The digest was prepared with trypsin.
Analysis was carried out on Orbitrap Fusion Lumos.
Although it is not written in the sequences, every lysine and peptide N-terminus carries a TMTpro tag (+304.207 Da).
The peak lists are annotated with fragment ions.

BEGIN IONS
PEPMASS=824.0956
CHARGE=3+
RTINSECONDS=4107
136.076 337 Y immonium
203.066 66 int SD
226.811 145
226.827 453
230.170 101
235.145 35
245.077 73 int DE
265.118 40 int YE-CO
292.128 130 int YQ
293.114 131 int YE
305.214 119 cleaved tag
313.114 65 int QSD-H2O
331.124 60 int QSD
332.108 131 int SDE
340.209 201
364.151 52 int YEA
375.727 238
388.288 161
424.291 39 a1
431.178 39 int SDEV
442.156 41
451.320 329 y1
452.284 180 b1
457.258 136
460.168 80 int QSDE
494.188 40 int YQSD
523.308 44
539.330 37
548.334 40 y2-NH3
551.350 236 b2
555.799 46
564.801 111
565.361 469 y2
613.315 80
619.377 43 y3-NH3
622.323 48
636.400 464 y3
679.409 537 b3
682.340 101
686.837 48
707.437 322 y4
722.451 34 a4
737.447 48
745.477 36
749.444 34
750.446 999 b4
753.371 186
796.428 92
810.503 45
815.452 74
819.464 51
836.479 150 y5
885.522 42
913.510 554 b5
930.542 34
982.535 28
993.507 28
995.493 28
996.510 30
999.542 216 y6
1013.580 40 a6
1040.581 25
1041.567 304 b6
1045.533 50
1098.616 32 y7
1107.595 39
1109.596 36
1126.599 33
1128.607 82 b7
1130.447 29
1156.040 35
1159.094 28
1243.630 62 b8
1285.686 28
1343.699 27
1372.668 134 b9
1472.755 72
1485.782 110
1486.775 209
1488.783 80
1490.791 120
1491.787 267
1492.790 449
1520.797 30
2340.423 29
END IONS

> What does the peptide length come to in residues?
16 amino acid residues.

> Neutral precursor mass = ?
The calculation (m/z − 1.00728) × 3 returns 2469.265 Da.

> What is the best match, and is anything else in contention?
FVQAYQSDEVYEAANK (confidence 0.99)

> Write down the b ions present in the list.
b1, b2, b3, b4, b5, b6, b7, b8 and b9.

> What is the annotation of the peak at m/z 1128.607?
The peak at m/z 1128.607 comes from b7, that is, the first 7 residues (FVQAYQS), charge 1+.

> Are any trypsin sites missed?
Zero missed sites.